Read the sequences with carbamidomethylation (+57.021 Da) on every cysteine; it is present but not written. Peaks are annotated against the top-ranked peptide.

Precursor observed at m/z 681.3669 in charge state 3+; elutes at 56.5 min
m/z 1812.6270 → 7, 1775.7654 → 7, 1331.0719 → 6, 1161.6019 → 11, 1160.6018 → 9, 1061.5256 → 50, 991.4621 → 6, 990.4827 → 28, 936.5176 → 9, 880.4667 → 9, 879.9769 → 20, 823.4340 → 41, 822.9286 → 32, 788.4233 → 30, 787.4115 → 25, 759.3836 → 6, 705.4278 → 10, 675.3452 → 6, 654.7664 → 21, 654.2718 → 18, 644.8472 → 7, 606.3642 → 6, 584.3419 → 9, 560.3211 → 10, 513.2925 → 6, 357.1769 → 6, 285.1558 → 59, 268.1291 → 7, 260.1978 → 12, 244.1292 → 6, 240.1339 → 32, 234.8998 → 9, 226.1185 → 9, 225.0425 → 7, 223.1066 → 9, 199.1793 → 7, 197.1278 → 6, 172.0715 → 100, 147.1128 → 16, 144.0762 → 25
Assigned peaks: a1 (144.0762) | y1 (147.1128) | b1 (172.0715) | internal DK (244.1292) | b2-NH3 (268.1291) | b2 (285.1558) | internal AGLD (357.1769) | y4 (560.3211) | y11 2+ (644.8472) | y5 (675.3452) | y14 2+ (787.4115) | y6 (788.4233) | y15 2+ (822.9286) | y15 2+ isotope (823.4340) | y8 (990.4827) | y9 (1061.5256) | y10 (1160.6018) | y10 isotope (1161.6019)
Best match: (+43.01)-QLLAGLDKVASDLDRQEK [0.99]
Modified residues: carbamylation on the N-terminus
Chemical formula: C86H148N26O31
Calculated mass: 2041.0804 Da
Mass error: -0.7 ppm
Explained intensity: 67%
From protein: Periplakin (PPL, O60437)
Species: Homo sapiens
Precursor neutral mass: 2041.079 Da

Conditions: The specimen is from Homo sapiens. Peptides were produced with trypsin as the protease. Which fragmentation method? HCD.